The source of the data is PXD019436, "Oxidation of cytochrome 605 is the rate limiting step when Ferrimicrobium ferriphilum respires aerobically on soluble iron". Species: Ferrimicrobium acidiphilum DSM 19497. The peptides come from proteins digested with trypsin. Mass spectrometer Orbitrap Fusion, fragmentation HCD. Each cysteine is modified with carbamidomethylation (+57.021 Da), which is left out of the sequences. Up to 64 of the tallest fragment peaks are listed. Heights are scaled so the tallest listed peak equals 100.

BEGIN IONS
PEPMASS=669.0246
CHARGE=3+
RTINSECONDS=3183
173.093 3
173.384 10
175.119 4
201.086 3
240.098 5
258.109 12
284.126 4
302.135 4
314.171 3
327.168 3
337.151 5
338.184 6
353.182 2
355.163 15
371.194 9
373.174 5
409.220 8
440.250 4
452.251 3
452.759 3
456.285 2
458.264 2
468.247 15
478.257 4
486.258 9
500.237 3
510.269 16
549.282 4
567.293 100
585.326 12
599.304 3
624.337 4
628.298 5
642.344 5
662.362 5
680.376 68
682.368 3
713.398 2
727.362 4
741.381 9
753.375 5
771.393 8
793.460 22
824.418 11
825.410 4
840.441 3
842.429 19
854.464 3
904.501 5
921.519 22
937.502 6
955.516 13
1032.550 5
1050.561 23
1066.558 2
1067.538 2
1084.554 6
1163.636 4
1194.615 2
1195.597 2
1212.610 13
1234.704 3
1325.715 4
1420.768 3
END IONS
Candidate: EATALVGEAIEQLLGTAYR - near certain, 99%
PTMs: none; Calculated monoisotopic mass: 2004.0528 Da; Error: -0.4 ppm; Explained intensity: 88%; Bonds covered: 17 of 18; Organism: Ferrimicrobium acidiphilum; Order not fixed by the main ion series: E1-A2
Fragment matches:
* 175.119 = y1
* 338.184 = y2
* 409.220 = y3
* 510.269 = y4
* 567.293 = y5
* 680.376 = y6
* 793.460 = y7
* 921.519 = y8
* 1050.561 = y9
* 1163.636 = y10
* 682.368 = y12(2+)
* 1420.768 = y13
* 201.086 = b2
* 302.135 = b3
* 373.174 = b4
* 486.258 = b5
* 585.326 = b6
* 642.344 = b7
* 771.393 = b8
* 842.429 = b9
* 955.516 = b10
* 1084.554 = b11
* 1212.610 = b12
* 1325.715 = b13
* 549.282 = y5-H2O
* 662.362 = y6-H2O
* 904.501 = y8-NH3
* 452.251 = y8-H2O(2+)
* 1032.550 = y9-H2O
* 284.126 = b3-H2O
* 355.163 = b4-H2O
* 468.247 = b5-H2O
* 624.337 = b7-H2O
* 753.375 = b8-H2O
* 824.418 = b9-H2O
* 937.502 = b10-H2O
* 1066.558 = b11-H2O
* 1194.615 = b12-H2O
* 1195.597 = b12-NH3
* 173.093 = a2
* 458.264 = a5
* 240.098 = EQ-H2O internal
* 258.109 = EQ internal
* 314.171 = EAI internal
* 353.182 = IEQ-H2O internal
* 371.194 = IEQ internal